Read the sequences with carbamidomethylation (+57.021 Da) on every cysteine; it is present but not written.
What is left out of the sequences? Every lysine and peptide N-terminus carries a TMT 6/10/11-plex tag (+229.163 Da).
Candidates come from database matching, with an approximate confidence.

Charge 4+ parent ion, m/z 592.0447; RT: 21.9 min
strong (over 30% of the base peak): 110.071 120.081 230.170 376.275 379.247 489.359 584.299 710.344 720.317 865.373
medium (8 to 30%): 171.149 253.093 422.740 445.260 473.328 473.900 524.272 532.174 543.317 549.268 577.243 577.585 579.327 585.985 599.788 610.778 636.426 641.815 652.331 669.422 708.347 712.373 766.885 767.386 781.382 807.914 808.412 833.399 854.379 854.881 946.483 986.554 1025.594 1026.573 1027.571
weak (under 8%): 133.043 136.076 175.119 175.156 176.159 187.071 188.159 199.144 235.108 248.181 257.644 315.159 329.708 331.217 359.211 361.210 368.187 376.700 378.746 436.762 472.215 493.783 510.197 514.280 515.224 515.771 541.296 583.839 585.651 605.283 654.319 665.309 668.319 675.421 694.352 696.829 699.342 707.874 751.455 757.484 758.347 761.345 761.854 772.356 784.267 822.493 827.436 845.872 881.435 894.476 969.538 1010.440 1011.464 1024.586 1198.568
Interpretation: TNCDLLHDHGEADFLK + a sodium ion in place of a proton (+21.982 Da) (site open) [highly likely, 90%]
Source protein: Albumin (ALB, P19121); Position in protein: 418-433
Fragment ions: Imm-H at 110.071, Imm-F at 120.081, Imm-C(cam) at 133.043, internal AD at 187.071, intact tag at 230.170, internal HD at 253.093, b1 at 331.217, y1 at 376.275, b2 at 445.260, y10+++ at 473.900, y2 at 489.359, b11+++ at 515.224, y7++ at 515.771, y8++ at 584.299, b8++ at 599.788, y3 at 636.426, y9++ at 641.815, b9++ at 668.319, b10++ at 696.829, y10++ at 710.344, b4 at 720.317, y4 at 751.455, y11++ at 766.885, y11++ 13C at 767.386, y5 at 822.493, b5 at 833.399, b13++ at 865.373, b6 at 946.483, b8 at 1198.568

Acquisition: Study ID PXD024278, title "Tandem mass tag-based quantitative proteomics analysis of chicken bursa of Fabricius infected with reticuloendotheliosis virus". Derived from Gallus gallus. Sample details: strain: specific-pathogen-free chicken; material: bursa of Fabricius; fraction: 5. Digestion enzyme: trypsin. MS2 spectra: HCD, acquired on Q Exactive Plus.